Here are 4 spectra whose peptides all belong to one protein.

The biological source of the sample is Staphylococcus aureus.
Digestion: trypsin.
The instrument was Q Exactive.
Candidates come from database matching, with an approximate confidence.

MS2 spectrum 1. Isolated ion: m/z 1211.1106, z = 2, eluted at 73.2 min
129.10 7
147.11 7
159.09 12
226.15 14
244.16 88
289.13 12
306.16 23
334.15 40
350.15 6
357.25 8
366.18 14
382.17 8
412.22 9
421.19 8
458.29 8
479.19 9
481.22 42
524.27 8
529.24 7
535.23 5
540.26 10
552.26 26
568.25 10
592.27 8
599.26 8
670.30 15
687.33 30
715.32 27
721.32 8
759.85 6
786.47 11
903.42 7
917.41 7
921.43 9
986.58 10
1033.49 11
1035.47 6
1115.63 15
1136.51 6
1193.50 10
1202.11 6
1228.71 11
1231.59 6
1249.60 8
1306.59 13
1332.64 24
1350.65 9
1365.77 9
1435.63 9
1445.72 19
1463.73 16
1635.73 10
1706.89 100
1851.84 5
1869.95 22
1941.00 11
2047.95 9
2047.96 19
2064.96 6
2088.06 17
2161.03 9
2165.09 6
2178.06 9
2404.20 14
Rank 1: WFFAYPDEHIETVNTLTIPK - firm, 99%
Peak annotations: 129.10 -> y_1-H2O+ | 147.11 -> y_1+ | 159.09 -> W immonium | 226.15 -> y_2-H2O+ | 244.16 -> y_2+ | 306.16 -> a_2+ | 334.15 -> b_2+ | 357.25 -> y_3+ | 366.18 -> int. FFA | 382.17 -> int. FAY | 458.29 -> y_4+ | 479.19 -> int. PDEH | 481.22 -> b_3+ | 524.27 -> a_4+ | 529.24 -> int. FFAY | 552.26 -> b_4+ | 592.27 -> int. PDEHI | 687.33 -> a_5+ | 715.32 -> b_5+ | 721.32 -> int. PDEHIE | 786.47 -> y_7+ | 917.41 -> b_15-NH3++ | 986.58 -> y_9+ | 1115.63 -> y_10+ | 1193.50 -> b_9+ | 1202.11 -> parent-H2O++ | 1228.71 -> y_11+ | 1306.59 -> b_10+ | 1365.77 -> y_12+ | 1435.63 -> b_11+ | 1635.73 -> b_13+ | 1706.89 -> y_15+ | 1869.95 -> y_16+ | 1941.00 -> y_17+ | 2047.95 -> b_17-NH3+ | 2064.96 -> b_17+ | 2088.06 -> y_18+ | 2161.03 -> b_18-NH3+ | 2178.06 -> b_18+

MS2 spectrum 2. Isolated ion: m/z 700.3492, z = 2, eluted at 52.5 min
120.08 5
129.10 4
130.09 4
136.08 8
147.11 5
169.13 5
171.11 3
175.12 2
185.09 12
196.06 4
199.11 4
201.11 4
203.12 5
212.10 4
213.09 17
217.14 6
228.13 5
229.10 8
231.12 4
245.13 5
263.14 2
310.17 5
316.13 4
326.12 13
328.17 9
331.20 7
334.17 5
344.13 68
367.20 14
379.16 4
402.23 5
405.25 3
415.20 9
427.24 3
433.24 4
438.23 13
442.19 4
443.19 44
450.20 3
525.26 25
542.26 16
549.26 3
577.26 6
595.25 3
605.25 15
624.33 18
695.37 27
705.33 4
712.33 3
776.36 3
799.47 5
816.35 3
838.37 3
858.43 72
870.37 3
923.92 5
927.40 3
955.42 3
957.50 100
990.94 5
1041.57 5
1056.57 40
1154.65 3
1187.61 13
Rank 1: DPMVVYAVSAGYK - firm, 99%
Peak annotations: 129.10 -> y_1-H2O+ | 130.09 -> y_1-NH3+ | 136.08 -> Y immonium | 147.11 -> y_1+ | 171.11 -> int. AV | 185.09 -> a_2+ | 201.11 -> int. PM-CO | 203.12 -> int. MV-CO | 213.09 -> b_2+ | 229.10 -> int. PM | 231.12 -> int. MV | 263.14 -> int. VY | 310.17 -> y_2+ | 316.13 -> a_3+ | 326.12 -> b_3-H2O+ | 328.17 -> int. PMV | 334.17 -> int. VYA | 344.13 -> b_3+ | 367.20 -> y_3+ | 379.16 -> int. SAGY | 415.20 -> a_4+ | 427.24 -> int. PMVV | 433.24 -> int. VVYA | 438.23 -> y_4+ | 443.19 -> b_4+ | 525.26 -> y_5+ | 542.26 -> b_5+ | 624.33 -> y_6+ | 695.37 -> y_7+ | 705.33 -> b_6+ | 776.36 -> b_7+ | 858.43 -> y_8+ | 957.50 -> y_9+ | 1056.57 -> y_10+ | 1187.61 -> y_11+
Probable co-eluting peptide: LMLNQGINLAPSK [z=2] - 245.13 -> b_2+ | 331.20 -> y_3+ | 402.23 -> y_4+ | 799.47 -> y_8+ | 1041.57 -> y_10+ | 1154.65 -> y_11+

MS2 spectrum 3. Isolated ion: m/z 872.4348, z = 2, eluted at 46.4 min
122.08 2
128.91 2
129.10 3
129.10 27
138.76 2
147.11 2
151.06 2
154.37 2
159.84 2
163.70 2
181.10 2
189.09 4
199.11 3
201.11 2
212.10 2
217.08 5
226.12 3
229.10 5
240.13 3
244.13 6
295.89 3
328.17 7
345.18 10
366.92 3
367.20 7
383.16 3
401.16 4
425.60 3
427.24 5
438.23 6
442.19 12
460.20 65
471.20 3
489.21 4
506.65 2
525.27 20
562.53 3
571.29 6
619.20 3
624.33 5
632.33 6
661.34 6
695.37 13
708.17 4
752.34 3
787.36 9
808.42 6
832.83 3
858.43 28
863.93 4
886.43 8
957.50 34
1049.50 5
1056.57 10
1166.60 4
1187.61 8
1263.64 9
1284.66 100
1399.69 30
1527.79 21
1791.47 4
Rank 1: SEKDPMVVYAVSAGYK - firm, 99%
Peak annotations: 129.10 -> y_1-H2O+ | 147.11 -> y_1+ | 189.09 -> a_2+ | 201.11 -> int. PM-CO | 217.08 -> b_2+ | 229.10 -> int. PM | 244.13 -> int. KD | 328.17 -> int. PMV | 345.18 -> b_3+ | 367.20 -> y_3+ | 427.24 -> int. PMVV | 438.23 -> y_4+ | 442.19 -> b_4-H2O+ | 460.20 -> b_4+ | 525.27 -> y_5+ | 624.33 -> y_6+ | 661.34 -> int. PMVVYA | 695.37 -> y_7+ | 787.36 -> b_7+ | 858.43 -> y_8+ | 886.43 -> b_8+ | 957.50 -> y_9+ | 1049.50 -> b_9+ | 1056.57 -> y_10+ | 1187.61 -> y_11+ | 1284.66 -> y_12+ | 1399.69 -> y_13+ | 1527.79 -> y_14+

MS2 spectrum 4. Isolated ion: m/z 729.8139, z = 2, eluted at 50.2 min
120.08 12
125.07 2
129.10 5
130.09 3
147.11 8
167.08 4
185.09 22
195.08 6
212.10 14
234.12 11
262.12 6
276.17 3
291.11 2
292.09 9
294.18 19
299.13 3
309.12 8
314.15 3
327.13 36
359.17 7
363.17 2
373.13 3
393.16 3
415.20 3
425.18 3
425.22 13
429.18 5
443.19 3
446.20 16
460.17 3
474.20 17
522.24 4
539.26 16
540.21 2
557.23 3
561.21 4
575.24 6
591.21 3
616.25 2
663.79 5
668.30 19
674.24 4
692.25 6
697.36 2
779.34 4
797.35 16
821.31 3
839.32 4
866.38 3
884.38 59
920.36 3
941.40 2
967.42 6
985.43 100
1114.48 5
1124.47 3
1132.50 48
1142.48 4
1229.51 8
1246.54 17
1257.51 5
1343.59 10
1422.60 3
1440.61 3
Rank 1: DPNFTSEENMFK - firm, 99%
Peak annotations: 120.08 -> F immonium | 129.10 -> y_1-H2O+ | 130.09 -> y_1-NH3+ | 147.11 -> y_1+ | 185.09 -> a_2+ | 195.08 -> b_2-H2O+ | 212.10 -> int. PN | 234.12 -> int. NF-CO | 262.12 -> int. NF | 276.17 -> y_2-H2O+ | 294.18 -> y_2+ | 299.13 -> a_3+ | 309.12 -> b_3-H2O+ | 327.13 -> b_3+ | 359.17 -> int. PNF | 363.17 -> int. NFT | 373.13 -> int. EEN | 393.16 -> int. NMF | 425.22 -> y_3+ | 446.20 -> a_4+ | 460.17 -> int. SEEN | 474.20 -> b_4+ | 522.24 -> y_4-NH3+ | 539.26 -> y_4+ | 557.23 -> b_5-H2O+ | 575.24 -> b_5+ | 663.79 -> y_11-NH3++ | 668.30 -> y_5+ | 779.34 -> y_6-H2O+ | 797.35 -> y_6+ | 866.38 -> y_7-H2O+ | 884.38 -> y_7+ | 920.36 -> b_8+ | 967.42 -> y_8-H2O+ | 985.43 -> y_8+ | 1114.48 -> y_9-H2O+ | 1132.50 -> y_9+ | 1229.51 -> y_10-NH3+ | 1246.54 -> y_10+ | 1343.59 -> y_11+

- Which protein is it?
  Probable quinol oxidase subunit 2 (qoxA, Q99V36).

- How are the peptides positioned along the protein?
  SEKDPMVVYAVSAGYK (114-129), DPMVVYAVSAGYK (117-129), WFFAYPDEHIETVNTLTIPK (130-149), DPNFTSEENMFK (285-296).

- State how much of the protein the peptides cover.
  Coverage = 48/366 residues = 13%.